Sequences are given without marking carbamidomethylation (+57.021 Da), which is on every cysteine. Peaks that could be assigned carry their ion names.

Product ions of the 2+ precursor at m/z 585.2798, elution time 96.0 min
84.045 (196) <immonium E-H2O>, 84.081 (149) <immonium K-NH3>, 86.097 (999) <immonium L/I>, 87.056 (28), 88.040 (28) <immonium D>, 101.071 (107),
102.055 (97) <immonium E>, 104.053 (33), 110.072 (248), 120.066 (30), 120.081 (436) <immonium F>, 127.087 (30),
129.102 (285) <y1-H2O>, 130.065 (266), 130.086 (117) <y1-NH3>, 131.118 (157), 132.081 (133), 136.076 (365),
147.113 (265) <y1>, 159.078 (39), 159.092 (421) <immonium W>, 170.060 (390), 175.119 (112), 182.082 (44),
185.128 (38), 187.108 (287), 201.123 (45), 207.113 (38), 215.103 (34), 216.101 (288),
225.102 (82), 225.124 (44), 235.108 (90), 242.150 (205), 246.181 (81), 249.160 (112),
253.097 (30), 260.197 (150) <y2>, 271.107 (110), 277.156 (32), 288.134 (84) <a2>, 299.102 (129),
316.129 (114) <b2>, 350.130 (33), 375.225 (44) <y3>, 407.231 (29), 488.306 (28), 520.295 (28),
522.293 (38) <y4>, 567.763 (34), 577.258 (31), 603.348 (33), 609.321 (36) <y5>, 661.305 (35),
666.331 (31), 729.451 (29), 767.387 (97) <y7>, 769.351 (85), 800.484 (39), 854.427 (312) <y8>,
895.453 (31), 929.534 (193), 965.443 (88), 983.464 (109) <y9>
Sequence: WESSASFDLK (prob. 99%)
Modified residues: none; Elemental formula: C53H76N12O18; Theoretical neutral mass: 1168.5401 Da; Intensity explained: 48%; Cleavages seen: 8 of 9; Source protein: Rho guanine nucleotide exchange factor 18 (ARHGEF18, Q6ZSZ5); Taxon: Homo sapiens; Order taken from the database: S4-A5

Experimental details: The material is from Homo sapiens. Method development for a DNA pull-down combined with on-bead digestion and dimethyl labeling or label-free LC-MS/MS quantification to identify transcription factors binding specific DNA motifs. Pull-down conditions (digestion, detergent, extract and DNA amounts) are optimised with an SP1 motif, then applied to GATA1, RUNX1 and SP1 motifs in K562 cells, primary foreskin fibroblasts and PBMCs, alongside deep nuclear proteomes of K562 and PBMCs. Experimental condition: material: peripheral blood mononuclear cell nuclear extract; treatment: none (nuclear proteome); extract: nuclear extract, FASP digest; method: label-free, SAX fractionation; fraction: SAX pH 5. The protease here was trypsin. MS2 fragmentation method: HCD.